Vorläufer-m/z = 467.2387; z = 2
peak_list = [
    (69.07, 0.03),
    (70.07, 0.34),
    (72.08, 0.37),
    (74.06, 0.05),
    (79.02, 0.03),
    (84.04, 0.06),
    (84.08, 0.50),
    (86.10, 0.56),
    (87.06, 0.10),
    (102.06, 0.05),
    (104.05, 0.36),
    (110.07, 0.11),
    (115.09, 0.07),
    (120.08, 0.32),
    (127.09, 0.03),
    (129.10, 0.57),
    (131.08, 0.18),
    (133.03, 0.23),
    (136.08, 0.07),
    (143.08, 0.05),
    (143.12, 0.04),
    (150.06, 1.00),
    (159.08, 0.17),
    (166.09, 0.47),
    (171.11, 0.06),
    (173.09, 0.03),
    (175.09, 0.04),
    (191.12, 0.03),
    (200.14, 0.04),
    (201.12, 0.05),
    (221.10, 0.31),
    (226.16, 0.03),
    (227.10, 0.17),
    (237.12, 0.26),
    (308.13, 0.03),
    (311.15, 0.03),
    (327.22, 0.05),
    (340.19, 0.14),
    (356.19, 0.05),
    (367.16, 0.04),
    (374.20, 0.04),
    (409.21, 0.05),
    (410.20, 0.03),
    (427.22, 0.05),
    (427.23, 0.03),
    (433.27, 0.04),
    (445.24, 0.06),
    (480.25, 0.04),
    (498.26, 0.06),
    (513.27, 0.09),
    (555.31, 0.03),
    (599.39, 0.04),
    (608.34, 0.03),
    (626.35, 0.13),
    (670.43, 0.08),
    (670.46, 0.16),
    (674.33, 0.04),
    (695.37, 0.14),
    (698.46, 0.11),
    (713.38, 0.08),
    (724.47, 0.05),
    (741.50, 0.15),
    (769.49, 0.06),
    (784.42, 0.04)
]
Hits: {"SAKPEISAM": "99%"}
Elemental formula: C39H68N10O14S
Precursor mass error: -0.9 ppm
Bond coverage: 5 of 8
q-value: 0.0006
From protein: Eukaryotic translation initiation factor 4 gamma 3 (EIF4G3, O43432)
Position in protein: 1201-1209
Neutral mass: 932.463 Da
Order taken from the database: S1-A2, K3-E5
Fragment ions: y_1 = 150.06, y_2 = 221.10, y_3 = 308.13, b_2 = 159.08, b_5 = 513.27, b_6 = 626.35, b_7 = 713.38, b_8 = 784.42, b_6-H2O = 608.34, b_7-H2O = 695.37, a_2 = 131.08, internal-PEI = 340.19, internal-PEIS = 427.22, internal-PEISA = 498.26, imm. P = 70.07, imm. E-H2O = 84.04, imm. K-NH3 = 84.08, imm. L/I = 86.10, imm. E = 102.06, imm. M = 104.05

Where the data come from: Organisms in this study: Homo sapiens and Human immunodeficiency virus 1. Experimental condition: strain: CD4.221-C*12:02; material: B lymphoblastoid cells; treatment: HIV-1 NL4-3 PolV472A infection; genotype: virus Pol V472A mutant; time: 3 days post infection; extract: HLA class I peptides (W6/32 immunoprecipitation); fraction: even fraction pool. Prep note: protease digestion skipped. Acquisition instrument: Q Exactive HF.